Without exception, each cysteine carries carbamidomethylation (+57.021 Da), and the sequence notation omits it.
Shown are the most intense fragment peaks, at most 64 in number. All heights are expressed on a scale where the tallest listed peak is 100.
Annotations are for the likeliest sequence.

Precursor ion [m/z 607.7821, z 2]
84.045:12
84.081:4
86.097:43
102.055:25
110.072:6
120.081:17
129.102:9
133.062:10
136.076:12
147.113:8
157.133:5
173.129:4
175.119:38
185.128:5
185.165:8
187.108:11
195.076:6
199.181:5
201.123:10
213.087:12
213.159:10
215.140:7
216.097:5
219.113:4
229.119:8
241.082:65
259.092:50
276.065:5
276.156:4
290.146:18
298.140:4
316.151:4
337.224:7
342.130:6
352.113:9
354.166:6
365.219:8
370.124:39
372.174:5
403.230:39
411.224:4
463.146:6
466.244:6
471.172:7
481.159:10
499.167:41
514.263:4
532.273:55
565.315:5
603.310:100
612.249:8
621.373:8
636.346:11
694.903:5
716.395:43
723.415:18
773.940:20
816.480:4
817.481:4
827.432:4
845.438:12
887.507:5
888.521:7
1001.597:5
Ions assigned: y1 +R = 175.119; y2 +D = 290.146; y3 +L = 403.230; y4 +E = 532.273; y5 +A = 603.310; y6 +L = 716.395; y7 +E = 845.438; b2 +[-17.0265]-QE = 241.082; b3 +E = 370.124; b4 +E = 499.167; b5 +L = 612.249; y4-H2O = 514.263; y7-H2O = 827.432; b3-H2O = 352.113; b4-H2O = 481.159; a1 = 84.045; a2 = 213.087; a3 = 342.130; a4 = 471.172; internal-LA-CO = 157.133; internal-LA = 185.128; internal-LD-CO = 201.123; internal-LD = 229.119; internal-EE = 259.092; internal-EEL-H2O = 354.166; internal-EEL = 372.174; Imm-L/I = 86.097; Imm-E = 102.055
Top hit: [-17.0265]-QEEELAELDR (0.99)
Modifications: cyclisation to pyroglutamate on the N-terminus; Formula: C50H79N13O22; Precursor error: +2.8 ppm; Cleavages seen: 8 of 9; From protein: Uncharacterized protein (PSYICH_LOCUS8518, A0A9P0GG61); Protein's organism: Psylliodes chrysocephalus; Order not fixed by the main ion series: Q1-E2

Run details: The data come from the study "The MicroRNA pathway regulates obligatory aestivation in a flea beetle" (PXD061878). Sample from Psylliodes chrysocephalus. For digestion, trypsin was used. The measurements used Q Exactive as the mass spectrometer and HCD for fragmentation.